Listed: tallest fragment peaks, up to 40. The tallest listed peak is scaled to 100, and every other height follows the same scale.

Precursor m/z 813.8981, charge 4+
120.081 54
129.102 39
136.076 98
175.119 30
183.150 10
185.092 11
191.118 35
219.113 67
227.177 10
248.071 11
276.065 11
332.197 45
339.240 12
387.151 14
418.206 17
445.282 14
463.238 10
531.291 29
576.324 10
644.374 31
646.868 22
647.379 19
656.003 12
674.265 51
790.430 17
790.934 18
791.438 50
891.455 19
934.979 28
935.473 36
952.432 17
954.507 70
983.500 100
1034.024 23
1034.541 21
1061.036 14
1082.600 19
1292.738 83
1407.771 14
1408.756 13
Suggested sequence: FALLMTNC[Carbamidomethyl]YATPSSN[Deamidated]ATDPLKYFIIQDR with an M+1 precursor 60%; FALLMTN[Deamidated]C[Carbamidomethyl]YATPSSN[Deamidated]ATDPLKYFIIQDR 25%
A deamidated peptide is hard to tell from a heavier isotope of the unmodified one.
Protein match: Uromodulin (UMOD, P07911)
Residues: 499-526
Taxon: Homo sapiens
Observed mass: 3251.563 Da (M+1 peak)
Fragment matches under the best match: [(175.119, "y1"), (418.206, "y3"), (531.291, "y4"), (644.374, "y5"), (791.438, "y6"), (954.507, "y7"), (1082.600, "y8"), (1292.738, "y10"), (646.868, "y10²⁺"), (1407.771, "y11"), (790.430, "y13²⁺"), (891.455, "y15²⁺"), (934.979, "y16²⁺"), (983.500, "y17²⁺"), (656.003, "y17³⁺"), (1034.024, "y18²⁺"), (219.113, "b2"), (332.197, "b3"), (445.282, "b4"), (576.324, "b5"), (1061.036, "y19-NH3²⁺"), (191.118, "a2"), (185.092, "internal PS"), (227.177, "internal LL"), (339.240, "internal PLK"), (387.151, "internal PSSN[Deamidated]"), (120.081, "immonium F"), (136.076, "immonium Y"), (790.934, "y13²⁺ 13C"), (935.473, "y16²⁺ 13C")]

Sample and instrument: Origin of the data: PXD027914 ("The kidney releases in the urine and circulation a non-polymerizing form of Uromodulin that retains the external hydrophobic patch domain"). Sampled organism(s): Homo sapiens. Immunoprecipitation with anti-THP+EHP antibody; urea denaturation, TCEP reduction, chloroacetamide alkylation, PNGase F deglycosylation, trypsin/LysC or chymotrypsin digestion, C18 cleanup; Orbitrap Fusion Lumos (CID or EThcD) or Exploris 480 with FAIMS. Experimental condition: material: urine; method: Orbitrap Exploris 480, FAIMS 3 compensation voltages, 180 min gradient. Enzyme used for proteolysis: trypsin. The fragments were produced by HCD.